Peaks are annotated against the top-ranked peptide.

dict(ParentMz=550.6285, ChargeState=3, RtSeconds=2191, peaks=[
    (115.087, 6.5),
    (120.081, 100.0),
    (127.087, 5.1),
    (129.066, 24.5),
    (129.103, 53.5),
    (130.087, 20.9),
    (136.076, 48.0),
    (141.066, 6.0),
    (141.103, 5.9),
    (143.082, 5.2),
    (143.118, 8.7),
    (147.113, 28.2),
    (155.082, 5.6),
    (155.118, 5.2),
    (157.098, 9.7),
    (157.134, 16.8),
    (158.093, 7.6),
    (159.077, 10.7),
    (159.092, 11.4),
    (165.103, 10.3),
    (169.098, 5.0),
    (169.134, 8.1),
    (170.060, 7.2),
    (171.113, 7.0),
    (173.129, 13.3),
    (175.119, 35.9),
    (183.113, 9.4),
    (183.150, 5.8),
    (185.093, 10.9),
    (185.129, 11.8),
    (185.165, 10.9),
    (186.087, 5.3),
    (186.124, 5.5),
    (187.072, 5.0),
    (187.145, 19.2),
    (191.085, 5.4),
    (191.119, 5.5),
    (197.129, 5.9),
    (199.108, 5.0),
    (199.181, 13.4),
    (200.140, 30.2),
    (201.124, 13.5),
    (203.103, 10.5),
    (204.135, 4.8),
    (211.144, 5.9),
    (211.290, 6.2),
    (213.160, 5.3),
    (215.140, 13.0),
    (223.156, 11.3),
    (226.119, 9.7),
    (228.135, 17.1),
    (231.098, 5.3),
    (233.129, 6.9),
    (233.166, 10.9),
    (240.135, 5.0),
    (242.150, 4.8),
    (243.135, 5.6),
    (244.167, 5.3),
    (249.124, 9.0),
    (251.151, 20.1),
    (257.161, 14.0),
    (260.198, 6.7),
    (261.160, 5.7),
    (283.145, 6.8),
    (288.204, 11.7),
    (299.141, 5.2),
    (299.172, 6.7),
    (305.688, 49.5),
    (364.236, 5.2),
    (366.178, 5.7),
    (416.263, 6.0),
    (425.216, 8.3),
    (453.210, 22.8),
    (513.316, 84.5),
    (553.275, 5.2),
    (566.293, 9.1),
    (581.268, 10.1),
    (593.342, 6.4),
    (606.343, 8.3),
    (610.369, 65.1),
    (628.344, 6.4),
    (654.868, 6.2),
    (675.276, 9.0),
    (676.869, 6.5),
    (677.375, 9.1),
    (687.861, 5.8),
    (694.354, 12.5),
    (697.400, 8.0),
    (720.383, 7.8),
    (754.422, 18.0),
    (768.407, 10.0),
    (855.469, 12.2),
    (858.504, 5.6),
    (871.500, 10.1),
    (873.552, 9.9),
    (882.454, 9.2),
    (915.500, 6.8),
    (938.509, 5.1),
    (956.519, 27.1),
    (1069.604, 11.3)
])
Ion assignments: no ion series assigned
Ranking: none found
Observed mass: 1648.864 Da

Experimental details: Cleavage enzyme: trypsin. Spectra were acquired by HCD fragmentation; the instrument was Q Exactive HF.